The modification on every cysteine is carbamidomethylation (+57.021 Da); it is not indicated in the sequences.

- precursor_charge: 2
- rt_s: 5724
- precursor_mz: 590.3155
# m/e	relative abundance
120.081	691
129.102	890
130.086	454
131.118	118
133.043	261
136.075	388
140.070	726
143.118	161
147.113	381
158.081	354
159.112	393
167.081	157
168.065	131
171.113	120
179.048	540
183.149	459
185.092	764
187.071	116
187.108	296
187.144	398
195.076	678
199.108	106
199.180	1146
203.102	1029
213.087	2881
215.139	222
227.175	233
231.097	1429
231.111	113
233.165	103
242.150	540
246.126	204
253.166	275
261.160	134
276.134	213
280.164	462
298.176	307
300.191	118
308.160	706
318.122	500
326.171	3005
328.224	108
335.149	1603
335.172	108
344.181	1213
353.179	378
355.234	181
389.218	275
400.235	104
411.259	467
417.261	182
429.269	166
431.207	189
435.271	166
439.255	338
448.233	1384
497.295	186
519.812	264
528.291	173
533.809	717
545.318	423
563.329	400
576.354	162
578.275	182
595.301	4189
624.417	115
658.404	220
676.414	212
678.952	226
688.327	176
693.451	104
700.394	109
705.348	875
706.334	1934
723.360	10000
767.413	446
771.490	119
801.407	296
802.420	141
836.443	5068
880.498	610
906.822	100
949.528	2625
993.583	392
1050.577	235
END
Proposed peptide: ETLIQFLRC
Chance of being right: 99%
Monoisotopic mass: 1178.6118 Da
Share of listed intensity explained: 73%
Cleavages seen: 8 of 8
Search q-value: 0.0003
Observed mass: 1178.616 Da
Fragment ions:
mz,ion
120.081,Imm-F
133.043,Imm-C(cam)
179.048,y1
187.144,int(TL-CO)
199.180,int(LI-CO)
203.102,a2
213.087,b2-H2O
215.139,int(TL)
227.175,int(LI)
231.097,b2
233.165,int(FL-CO)
242.150,int(IQ)
261.160,int(FL)
276.134,int(QF)
318.122,y2-NH3
326.171,b3-H2O
328.224,int(TLI)
335.149,y2
344.181,b3
355.234,int(LIQ)
389.218,int(IQF)
417.261,int(FLR)
431.207,y3-NH3
439.255,b4-H2O
448.233,y3
545.318,int(QFLR)
578.275,y4-NH3
595.301,y4
706.334,y5-NH3
723.360,y5
836.443,y6
949.528,y7
1050.577,y8

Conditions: Proteolysis was carried out with trypsin. Spectra were recorded on Orbitrap Exploris 480 using HCD fragmentation.